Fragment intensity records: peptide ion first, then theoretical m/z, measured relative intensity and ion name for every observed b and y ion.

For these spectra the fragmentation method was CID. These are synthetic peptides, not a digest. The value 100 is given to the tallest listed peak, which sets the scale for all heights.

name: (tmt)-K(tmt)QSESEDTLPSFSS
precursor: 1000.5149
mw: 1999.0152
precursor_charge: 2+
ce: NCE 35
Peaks
524.235 44 y5
587.428 5 b1
631.835 58 b7++
637.319 5 y6
682.359 52 b8++
715.487 6 b2
738.901 100 b9++
787.427 12 b10++
830.943 21 b11++
904.478 20 b12++
931.561 10 b4
947.994 33 b13++
982.436 5 y9
1018.593 1 b5
1147.636 9 b6
1262.663 23 b7
1363.711 15 b8
1476.795 97 b9

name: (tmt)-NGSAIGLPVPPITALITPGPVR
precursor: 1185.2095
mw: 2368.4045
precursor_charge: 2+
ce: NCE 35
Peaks
401.235 2 b2
488.267 8 b3
525.314 5 y5
559.304 16 b4
626.362 5 y6
666.406 1 y13++
672.388 18 b5
729.409 40 b6
739.446 3 y7
842.493 56 b7
852.530 2 y8
923.567 3 y9
939.546 4 b8
1013.607 1 y21++
1024.615 3 y10
1038.615 36 b9
1135.667 2 b10
1137.699 2 y11
1234.752 3 y12
1331.805 59 y13
1345.804 2 b12
1430.873 3 y14
1517.889 1 b14
1527.926 100 y15
1630.973 2 b15
1641.010 6 y16
1698.031 24 y17
1744.057 4 b16
1811.115 5 y18
1845.105 4 b17
1882.152 2 y19

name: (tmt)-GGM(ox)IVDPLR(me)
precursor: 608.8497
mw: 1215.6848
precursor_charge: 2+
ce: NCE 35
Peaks
189.135 5 y1
399.271 100 y3
703.401 2 b5
818.428 83 b6
1028.565 4 b8

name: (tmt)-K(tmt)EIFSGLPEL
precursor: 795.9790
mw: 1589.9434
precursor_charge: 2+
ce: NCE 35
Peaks
358.197 24 y3
532.331 7 b5++
560.842 47 b6++
587.428 2 b1
617.384 100 b7++
665.910 6 b8++
716.471 8 b2
730.432 36 b9++
829.555 4 b3
976.623 6 b4
1063.655 3 b5
1120.677 8 b6
1233.761 62 b7

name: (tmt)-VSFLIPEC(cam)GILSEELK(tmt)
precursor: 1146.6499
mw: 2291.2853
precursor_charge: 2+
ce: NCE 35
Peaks
376.276 3 y1
416.271 4 b2
489.360 1 y2
563.339 13 b3
618.402 3 y3
676.423 45 b4
747.445 2 y4
752.400 1 y11++
789.507 50 b5
834.477 5 y5
947.561 7 y6
1015.603 3 b7
1060.645 1 y7
1117.667 4 y8
1175.633 1 b8
1277.697 4 y9
1345.739 3 b10
1458.823 4 b11
1503.793 100 y11
1616.877 10 y12
1674.897 3 b13
1729.961 2 y13
1803.940 1 b14
1877.029 2 y14
1917.024 2 b15
1964.061 6 y15

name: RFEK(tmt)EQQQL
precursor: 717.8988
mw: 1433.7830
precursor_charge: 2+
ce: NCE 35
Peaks
260.160 3 y2
304.177 3 b2
388.219 5 y3
395.742 3 b4++
433.219 21 b3
460.264 40 b5++
501.793 5 y6++
516.278 22 y4
524.293 30 b6++
566.314 5 y7++
588.322 58 b7++
639.848 36 y8++
645.320 9 y5
652.351 100 b8++
790.477 2 b4
919.520 20 b5
1002.578 29 y6
1047.578 6 b6
1131.621 8 y7
1175.637 8 b7
1278.689 41 y8

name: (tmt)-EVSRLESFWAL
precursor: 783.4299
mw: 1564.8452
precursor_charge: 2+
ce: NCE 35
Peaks
359.213 3 b1
458.281 5 b2
472.274 5 b6++
511.277 1 y8++
515.790 5 b7++
536.287 1 y4
545.313 1 b3
554.793 3 y9++
589.324 11 b8++
604.327 6 y10++
623.319 3 y5
682.364 53 b9++
701.414 7 b4
717.883 100 b10++
752.361 24 y6
814.498 3 b5
865.445 3 y7
943.541 3 b6
1021.547 1 y8
1030.573 2 b7
1108.579 4 y9
1177.641 7 b8
1207.647 4 y10
1363.721 2 b9

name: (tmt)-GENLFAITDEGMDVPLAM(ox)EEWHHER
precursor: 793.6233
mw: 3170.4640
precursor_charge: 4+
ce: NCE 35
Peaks
382.683 1 y5++
414.177 2 y9+++
416.234 2 b2
441.220 1 y3
447.204 2 y6++
484.223 2 y11+++
511.726 4 y7++
517.245 2 y12+++
530.277 7 b3
555.588 1 y13+++
578.279 1 y4
585.243 2 y8++
599.268 2 y14+++
618.275 2 y15+++
620.762 7 y9++
643.361 36 b4
661.289 9 y16+++
677.304 4 y10++
699.632 4 y17+++
725.830 13 y11++
733.314 19 y18+++
764.359 10 y5
771.009 27 y19+++
775.364 41 y12++
832.878 42 y13++
843.711 8 y21+++
861.467 60 b6
881.405 3 y22+++
893.401 2 y6
898.398 42 y14++
919.420 5 y23+++
926.909 100 y15++
956.777 2 b23+++
962.434 5 y24+++
974.551 40 b7
991.430 41 y16++
999.791 9 b24+++
1022.444 2 y7
1048.944 76 y17++
1075.599 8 b8
1099.468 72 y18++
1156.010 16 y19++
1169.479 1 y8
1191.528 15 y20++
1265.062 2 y21++

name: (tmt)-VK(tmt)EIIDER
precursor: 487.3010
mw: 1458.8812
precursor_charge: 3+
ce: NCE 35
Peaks
175.119 8 y1
304.162 29 y2
329.239 1 b1
343.752 1 b2++
408.273 9 b3++
464.815 7 b4++
521.357 6 b5++
532.273 1 y4
566.332 3 y7++
578.871 100 b6++
643.392 28 b7++
645.357 3 y5

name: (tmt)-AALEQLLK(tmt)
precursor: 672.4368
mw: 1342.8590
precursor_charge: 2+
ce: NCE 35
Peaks
301.207 42 b1
372.244 63 b2
376.276 99 y1
485.328 60 b3
486.818 9 y6++
489.360 88 y2
602.444 49 y3
614.371 100 b4
730.502 79 y4
742.430 64 b5
855.514 85 b6
859.545 72 y5
968.598 72 b7
972.629 50 y6
1043.666 54 y7

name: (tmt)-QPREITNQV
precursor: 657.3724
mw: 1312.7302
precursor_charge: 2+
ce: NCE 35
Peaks
246.145 2 y2
358.229 25 b1
370.716 5 b4++
427.258 4 b5++
455.282 4 b2
461.235 1 y4
477.782 5 b6++
534.804 25 b7++
574.320 2 y5
598.833 100 b8++
611.383 3 b3
740.425 6 b4
853.509 6 b5
859.463 1 y7
954.557 6 b6
956.516 57 y8
1068.600 11 b7
1196.658 1 b8

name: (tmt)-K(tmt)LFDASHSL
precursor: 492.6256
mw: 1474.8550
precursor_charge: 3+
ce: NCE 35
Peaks
219.134 18 y2
294.218 3 b1++
356.193 3 y3
424.294 6 b3++
443.225 67 y4
481.807 67 b4++
514.262 12 y5
517.326 15 b5++
560.842 100 b6++
629.289 73 y6
672.887 3 b8++

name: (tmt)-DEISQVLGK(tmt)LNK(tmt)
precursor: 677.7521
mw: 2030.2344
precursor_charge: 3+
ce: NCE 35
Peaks
345.197 33 b1
376.276 29 y1
474.240 55 b2
480.834 21 y4++
490.319 57 y2
509.345 60 y5++
565.887 62 y6++
587.324 45 b3
603.403 57 y3
615.421 17 y7++
714.927 62 b9++
722.966 38 y9++
771.469 62 b10++
779.508 60 y10++
802.414 36 b5
828.490 60 b11++
844.030 45 y11++
901.483 100 b6
960.661 2 y4
1014.567 24 b7
1017.682 26 y5
1071.588 10 b8
1130.766 10 y6
1229.835 2 y7

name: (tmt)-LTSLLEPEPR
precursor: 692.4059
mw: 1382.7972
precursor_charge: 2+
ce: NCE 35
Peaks
272.172 62 y2
343.254 9 b1
444.302 5 b2
498.267 69 y4
531.334 7 b3
627.310 4 y5
644.418 17 b4
740.394 6 y6
757.502 25 b5
853.478 4 y7
886.545 100 b6
940.510 7 y8
983.597 2 b7
1041.557 19 y9
1112.640 59 b8
1209.693 1 b9